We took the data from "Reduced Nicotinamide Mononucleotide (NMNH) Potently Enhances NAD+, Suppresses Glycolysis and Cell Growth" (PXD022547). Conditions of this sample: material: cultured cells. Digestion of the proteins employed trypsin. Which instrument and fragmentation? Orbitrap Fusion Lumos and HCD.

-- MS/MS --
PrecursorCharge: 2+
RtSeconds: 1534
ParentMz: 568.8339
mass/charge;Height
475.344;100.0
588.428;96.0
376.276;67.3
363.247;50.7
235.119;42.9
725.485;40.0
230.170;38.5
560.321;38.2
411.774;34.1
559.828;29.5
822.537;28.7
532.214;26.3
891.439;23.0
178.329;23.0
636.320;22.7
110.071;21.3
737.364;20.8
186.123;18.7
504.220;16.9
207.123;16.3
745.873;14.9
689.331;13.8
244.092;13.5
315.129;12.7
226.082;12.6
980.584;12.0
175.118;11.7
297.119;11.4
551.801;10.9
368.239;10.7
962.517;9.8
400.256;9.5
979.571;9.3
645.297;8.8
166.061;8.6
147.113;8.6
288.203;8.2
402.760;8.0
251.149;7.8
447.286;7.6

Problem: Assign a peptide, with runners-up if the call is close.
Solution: QDAPHLVK(tmt)
Confidence: 99%

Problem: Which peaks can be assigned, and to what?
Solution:
y(2): 475.344
y(3): 588.428
y(1): 376.276
y(4)(2+): 363.247
internal PH: 235.119
y(4): 725.485
tag ion: 230.170
precursor-NH3(2+): 560.321
y(5)(2+): 411.774
precursor-H2O(2+): 559.828
y(5): 822.537
b(5)-NH3: 532.214
Imm-H: 110.071
internal PH-CO: 207.123
b(2): 244.092
b(3): 315.129
b(2)-H2O: 226.082
b(3)-H2O: 297.119
b(6)-NH3: 645.297
internal HL: 251.149

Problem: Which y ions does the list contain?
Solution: y1, y2, y3, y4 and y5.